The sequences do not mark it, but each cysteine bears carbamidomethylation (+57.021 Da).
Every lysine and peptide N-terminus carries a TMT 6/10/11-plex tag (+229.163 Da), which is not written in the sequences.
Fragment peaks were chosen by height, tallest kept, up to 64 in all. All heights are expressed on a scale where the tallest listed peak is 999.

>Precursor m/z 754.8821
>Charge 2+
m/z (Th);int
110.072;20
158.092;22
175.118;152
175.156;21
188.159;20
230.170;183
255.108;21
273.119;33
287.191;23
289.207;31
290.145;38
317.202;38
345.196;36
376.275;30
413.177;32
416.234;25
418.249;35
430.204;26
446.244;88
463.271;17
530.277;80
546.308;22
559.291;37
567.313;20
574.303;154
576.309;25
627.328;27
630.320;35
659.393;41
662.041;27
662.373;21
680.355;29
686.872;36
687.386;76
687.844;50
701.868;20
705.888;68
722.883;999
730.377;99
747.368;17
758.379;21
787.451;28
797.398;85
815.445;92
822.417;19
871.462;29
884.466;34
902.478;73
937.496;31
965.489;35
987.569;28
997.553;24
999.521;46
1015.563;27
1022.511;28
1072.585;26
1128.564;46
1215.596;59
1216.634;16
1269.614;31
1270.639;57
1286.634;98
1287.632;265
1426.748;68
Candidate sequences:
1. SEQLQSLGM(+15.99)DR: 99%
Modified residues: oxidation on M9
Elemental formula: C58[13C]4H106N17[15N]O23S
Theoretical neutral mass: 1507.7503 Da
Mass error: -0.5 ppm
Intensity explained: 62%
Bonds covered: 10 of 10
Precursor neutral mass: 1507.750 Da
Fragment matches: y1 (175.118), y2 (290.145), b1 (317.202), b2 (446.244), b3 (574.303), b4 (687.386), b5 (815.445), b6 (902.478), b7 (1015.563), b8 (1072.585), y1-NH3 (158.092), y2-NH3 (273.119), y4-CH4SO (430.204), y6-CH4SO (630.320), y7-CH4SO (758.379), y8-CH4SO (871.462), y9-CH4SO (999.521), y10-CH4SO (1128.564), b6-H2O (884.466), b7-H2O (997.553), b10-CH4SO (1270.639), a1 (289.207), a2 (418.249), a3 (546.308), a4 (659.393), a5 (787.451), a7 (987.569), parent-CH4SO^2 (722.883), tag ion (230.170)

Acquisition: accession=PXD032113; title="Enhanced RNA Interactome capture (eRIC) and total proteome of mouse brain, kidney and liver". Sample source (organism): Mus musculus. Sample conditions: strain: C57BL/6J; genotype: wild type. Protein digestion was performed with trypsin. The instrument in this experiment was Orbitrap Fusion Lumos.